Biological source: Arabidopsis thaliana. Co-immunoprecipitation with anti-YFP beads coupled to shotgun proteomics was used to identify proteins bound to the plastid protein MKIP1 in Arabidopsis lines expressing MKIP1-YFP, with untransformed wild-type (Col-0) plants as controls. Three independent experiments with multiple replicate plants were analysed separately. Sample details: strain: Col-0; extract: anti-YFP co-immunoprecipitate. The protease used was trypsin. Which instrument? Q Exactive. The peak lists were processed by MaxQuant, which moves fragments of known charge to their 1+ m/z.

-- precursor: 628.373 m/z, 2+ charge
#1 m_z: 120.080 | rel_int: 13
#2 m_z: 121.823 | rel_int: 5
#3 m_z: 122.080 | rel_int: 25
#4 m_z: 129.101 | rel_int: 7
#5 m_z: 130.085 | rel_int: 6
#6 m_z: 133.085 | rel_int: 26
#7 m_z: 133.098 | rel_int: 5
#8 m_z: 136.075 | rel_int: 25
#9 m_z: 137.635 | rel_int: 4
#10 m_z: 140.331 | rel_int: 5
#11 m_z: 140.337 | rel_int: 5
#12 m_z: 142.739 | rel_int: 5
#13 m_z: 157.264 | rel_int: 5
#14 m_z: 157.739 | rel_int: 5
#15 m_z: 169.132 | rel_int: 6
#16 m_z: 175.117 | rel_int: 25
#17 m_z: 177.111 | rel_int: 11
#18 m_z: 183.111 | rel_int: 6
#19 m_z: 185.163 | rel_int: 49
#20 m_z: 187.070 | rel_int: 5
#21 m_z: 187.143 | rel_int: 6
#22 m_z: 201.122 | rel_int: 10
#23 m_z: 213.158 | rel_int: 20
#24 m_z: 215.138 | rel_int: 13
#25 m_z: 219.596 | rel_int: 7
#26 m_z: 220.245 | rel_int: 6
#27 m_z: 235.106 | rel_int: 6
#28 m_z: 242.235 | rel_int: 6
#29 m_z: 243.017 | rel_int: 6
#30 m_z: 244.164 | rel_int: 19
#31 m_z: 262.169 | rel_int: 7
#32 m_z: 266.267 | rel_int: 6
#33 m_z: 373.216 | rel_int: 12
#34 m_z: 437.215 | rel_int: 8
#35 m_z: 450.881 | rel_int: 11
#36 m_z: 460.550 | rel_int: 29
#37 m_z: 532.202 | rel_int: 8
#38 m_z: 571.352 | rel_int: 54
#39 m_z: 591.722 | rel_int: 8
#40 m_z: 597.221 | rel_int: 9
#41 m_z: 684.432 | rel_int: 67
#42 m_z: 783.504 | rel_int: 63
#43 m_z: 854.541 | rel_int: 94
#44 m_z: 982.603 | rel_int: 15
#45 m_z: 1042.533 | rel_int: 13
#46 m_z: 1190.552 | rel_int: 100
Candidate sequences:
* SSVQAVIVVPTR, probability 0.99
PTMs: none
Monoisotopic mass: 1254.7296 Da
Explained intensity: 39%
Cleavages seen: 7 of 11
Explained peaks: 175.117 = y1, 373.216 = y3, 571.352 = y5, 684.432 = y6, 783.504 = y7, 854.541 = y8, 982.603 = y9